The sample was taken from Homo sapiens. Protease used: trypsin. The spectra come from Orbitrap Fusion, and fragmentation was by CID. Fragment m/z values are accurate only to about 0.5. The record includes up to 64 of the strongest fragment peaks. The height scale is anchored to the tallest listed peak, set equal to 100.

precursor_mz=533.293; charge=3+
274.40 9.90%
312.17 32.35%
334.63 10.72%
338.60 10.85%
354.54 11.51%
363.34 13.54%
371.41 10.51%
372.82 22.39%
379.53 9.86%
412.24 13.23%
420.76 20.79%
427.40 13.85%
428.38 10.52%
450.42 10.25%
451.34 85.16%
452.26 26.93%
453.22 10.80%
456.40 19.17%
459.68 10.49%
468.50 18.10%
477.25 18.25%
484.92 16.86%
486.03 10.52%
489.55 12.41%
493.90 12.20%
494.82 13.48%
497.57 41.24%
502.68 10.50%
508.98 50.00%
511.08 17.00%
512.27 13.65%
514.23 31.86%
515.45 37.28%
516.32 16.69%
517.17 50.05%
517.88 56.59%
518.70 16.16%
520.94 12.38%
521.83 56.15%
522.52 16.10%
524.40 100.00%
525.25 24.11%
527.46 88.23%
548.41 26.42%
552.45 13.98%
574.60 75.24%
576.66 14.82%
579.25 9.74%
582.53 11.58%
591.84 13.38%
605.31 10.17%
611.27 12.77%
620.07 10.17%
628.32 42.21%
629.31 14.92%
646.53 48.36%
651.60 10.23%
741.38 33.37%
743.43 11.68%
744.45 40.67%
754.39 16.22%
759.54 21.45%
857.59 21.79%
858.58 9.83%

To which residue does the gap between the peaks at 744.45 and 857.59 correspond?
The two peaks differ by 113.14; this matches leucine or isoleucine (L/I), residue mass 113.08.

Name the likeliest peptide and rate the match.
[TMTpro]-LDPGGLLNSDHR
Confidence in the match: firm, 99%

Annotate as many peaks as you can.
y2 312.17 | y6^2 371.41 | y8^2 456.40 | y9^2 484.92 | y4 514.23 | prec-H2O^3 527.46 | y5-NH3 611.27 | y5 628.32 | y5 M+1 629.31 | y6 741.38 | b5 744.45 | b6 857.59 | b6 M+1 858.58

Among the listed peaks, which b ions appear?
b5 and b6.

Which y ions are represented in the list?
y2, y4, y5, y6, y8 and y9.

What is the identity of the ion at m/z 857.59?
m/z 857.59: b6, the first 6 residues (LDPGGL), charge 1+.